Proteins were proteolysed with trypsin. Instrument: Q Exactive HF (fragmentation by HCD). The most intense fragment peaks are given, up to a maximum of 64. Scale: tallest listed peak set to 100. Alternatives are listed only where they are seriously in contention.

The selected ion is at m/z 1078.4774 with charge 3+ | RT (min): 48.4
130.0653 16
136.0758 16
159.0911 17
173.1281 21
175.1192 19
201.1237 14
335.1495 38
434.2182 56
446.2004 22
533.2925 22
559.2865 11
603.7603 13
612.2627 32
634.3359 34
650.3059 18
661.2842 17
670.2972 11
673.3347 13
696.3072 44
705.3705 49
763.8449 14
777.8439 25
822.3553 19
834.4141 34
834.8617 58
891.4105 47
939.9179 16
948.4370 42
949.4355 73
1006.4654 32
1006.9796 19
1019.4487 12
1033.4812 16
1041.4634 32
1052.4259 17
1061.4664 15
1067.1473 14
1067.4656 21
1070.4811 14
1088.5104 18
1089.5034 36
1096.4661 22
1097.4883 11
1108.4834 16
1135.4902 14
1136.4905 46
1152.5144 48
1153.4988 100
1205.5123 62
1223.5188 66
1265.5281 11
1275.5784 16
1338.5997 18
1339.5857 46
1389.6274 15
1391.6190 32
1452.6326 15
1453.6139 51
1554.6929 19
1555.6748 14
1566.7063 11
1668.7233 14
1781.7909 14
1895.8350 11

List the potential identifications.
VEFHHGDQWSPAYNLNWGM[+15.9949]NEATVVC[+57.0215]R
Probability: 0.99

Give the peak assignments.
{"y1": 175.1192, "y2": 335.1495, "y3": 434.2182, "y4": 533.2925, "y5": 634.3359, "y6": 705.3705, "y7": 834.4141, "y10": 1152.5144, "y11": 1338.5997, "y12": 1452.6326, "b5": 650.3059, "b7": 822.3553, "b9": 1136.4905, "b10": 1223.5188, "b10 2+": 612.2627, "b12": 1391.6190, "b12 2+": 696.3072, "b13": 1554.6929, "b13 2+": 777.8439, "b14": 1668.7233, "b14 2+": 834.8617, "b15": 1781.7909, "b15 2+": 891.4105, "b16": 1895.8350, "b16 2+": 948.4370, "b17 2+": 1041.4634, "y10-CH4SO": 1088.5104, "y10-NH3": 1135.4902, "y11-NH3 2+": 661.2842, "b10-H2O": 1205.5123, "b10-NH3 2+": 603.7603, "b16-NH3 2+": 939.9179, "b18-NH3 2+": 1061.4664, "a2": 201.1237, "int PAYN": 446.2004, "int PAYNL": 559.2865, "int PAYNLN": 673.3347, "imm(Y)": 136.0758, "imm(W)": 159.0911}

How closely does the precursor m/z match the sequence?
The calculated m/z comes out at 1078.4821, for an error of -4.3 ppm.

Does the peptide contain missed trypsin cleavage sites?
Missed cleavages: none.